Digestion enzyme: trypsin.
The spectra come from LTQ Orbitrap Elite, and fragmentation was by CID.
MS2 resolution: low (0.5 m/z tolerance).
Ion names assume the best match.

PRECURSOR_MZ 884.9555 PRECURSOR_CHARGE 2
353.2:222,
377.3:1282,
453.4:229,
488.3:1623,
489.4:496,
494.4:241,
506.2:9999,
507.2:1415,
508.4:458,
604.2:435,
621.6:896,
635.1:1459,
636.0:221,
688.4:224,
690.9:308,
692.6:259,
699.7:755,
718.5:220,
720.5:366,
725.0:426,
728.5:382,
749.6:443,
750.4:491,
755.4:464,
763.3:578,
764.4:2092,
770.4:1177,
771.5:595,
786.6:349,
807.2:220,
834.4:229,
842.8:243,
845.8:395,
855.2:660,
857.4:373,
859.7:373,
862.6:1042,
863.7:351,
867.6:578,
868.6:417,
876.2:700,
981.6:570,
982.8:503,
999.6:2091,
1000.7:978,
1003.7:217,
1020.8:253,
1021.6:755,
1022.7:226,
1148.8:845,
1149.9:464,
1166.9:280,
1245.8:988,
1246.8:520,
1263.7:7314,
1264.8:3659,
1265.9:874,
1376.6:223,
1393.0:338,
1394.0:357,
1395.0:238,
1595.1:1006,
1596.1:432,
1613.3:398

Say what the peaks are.
m/z 377.3: y3 +MAR
m/z 506.2: y4 +E
m/z 621.6: y5 +D
m/z 749.6: y6 +K
m/z 862.6: y7 +L
m/z 999.6: y8 +H
m/z 635.1: y10^2 +IR
m/z 699.7: y11^2 +E
m/z 770.4: b6
m/z 1020.8: b8 +HL
m/z 1148.8: b9 +K
m/z 1263.7: b10 +D
m/z 1393.0: b11 +E
m/z 1595.1: b13 +MA
m/z 488.3: y4-H2O
m/z 981.6: y8-H2O
m/z 1003.7: b8-NH3
m/z 1245.8: b10-H2O
m/z 876.2: p-H2O^2
m/z 507.2: y4+i
m/z 771.5: b6+i
m/z 863.7: y7+i
m/z 1000.7: y8+i
m/z 1149.9: b9+i
m/z 1264.8: b10+i
m/z 1394.0: b11+i
m/z 1596.1: b13+i

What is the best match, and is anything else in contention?
LEEEIRHLKDEMAR
Confidence: 0.99
Other contenders: n/a

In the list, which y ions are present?
y3, y4, y5, y6, y7, y8, y10 and y11.

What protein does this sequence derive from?
Desmin (Des, P31001), residues 369 to 382.

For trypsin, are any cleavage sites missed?
missed=2; after R6 and K9.